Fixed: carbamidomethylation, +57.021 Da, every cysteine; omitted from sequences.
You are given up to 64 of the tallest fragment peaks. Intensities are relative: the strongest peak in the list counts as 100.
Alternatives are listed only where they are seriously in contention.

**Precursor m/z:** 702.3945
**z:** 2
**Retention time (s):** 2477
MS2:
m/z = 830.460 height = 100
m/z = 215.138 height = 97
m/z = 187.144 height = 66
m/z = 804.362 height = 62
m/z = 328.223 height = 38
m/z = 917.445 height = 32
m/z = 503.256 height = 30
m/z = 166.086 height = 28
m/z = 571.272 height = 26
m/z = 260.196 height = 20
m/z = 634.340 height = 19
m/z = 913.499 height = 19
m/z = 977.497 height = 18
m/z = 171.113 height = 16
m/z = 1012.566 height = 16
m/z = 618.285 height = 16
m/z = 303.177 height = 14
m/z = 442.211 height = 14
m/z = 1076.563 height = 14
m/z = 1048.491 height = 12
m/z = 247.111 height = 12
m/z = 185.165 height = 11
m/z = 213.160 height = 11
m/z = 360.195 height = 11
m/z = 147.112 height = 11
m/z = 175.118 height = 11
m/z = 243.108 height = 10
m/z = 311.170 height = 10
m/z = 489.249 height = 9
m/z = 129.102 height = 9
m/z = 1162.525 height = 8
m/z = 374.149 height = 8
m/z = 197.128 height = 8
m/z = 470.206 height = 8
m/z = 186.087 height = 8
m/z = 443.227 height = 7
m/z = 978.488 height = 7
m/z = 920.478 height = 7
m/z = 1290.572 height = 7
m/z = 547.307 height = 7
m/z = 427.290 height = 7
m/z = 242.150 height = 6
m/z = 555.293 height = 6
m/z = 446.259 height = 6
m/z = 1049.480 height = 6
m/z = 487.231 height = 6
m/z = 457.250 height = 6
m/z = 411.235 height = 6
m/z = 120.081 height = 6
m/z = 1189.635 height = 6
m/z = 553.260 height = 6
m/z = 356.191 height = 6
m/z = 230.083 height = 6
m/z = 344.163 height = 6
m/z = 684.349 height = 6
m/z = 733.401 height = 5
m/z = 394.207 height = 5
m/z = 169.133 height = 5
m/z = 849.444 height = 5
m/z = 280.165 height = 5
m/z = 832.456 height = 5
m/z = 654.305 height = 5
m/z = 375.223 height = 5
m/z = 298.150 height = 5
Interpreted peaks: 147.112 y1+, 260.196 y2+, 375.223 y3+, 446.259 y4+, 547.307 y5+, 634.340 y6+, 733.401 y7+, 830.460 y8+, 977.497 y9+, 489.249 y9++, 1076.563 y10+, 1189.635 y11+, 215.138 b2+, 328.223 b3+, 427.290 b4+, 129.102 y1-H2O+, 913.499 y9-CH4SO+, 457.250 y9-CH4SO++, 1012.566 y10-CH4SO+, 197.128 b2-H2O+, 187.144 a2+, 185.165 int. IV-CO, 213.160 int. IV, 247.111 int. VM[+15.9949], 344.163 int. VM[+15.9949]P, 360.195 int. IVM[+15.9949], 443.227 int. VM[+15.9949]PV, 571.272 int. PVSTAD
ID: TLIVM[+15.9949]PVSTADIK [99%]
PTMs: oxidation on M5; Molecular formula: C62H110N14O20S; Calculated monoisotopic mass: 1402.7742 Da; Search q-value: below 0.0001

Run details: Proteolysis was carried out with trypsin. Spectra from Q Exactive, fragmentation method HCD.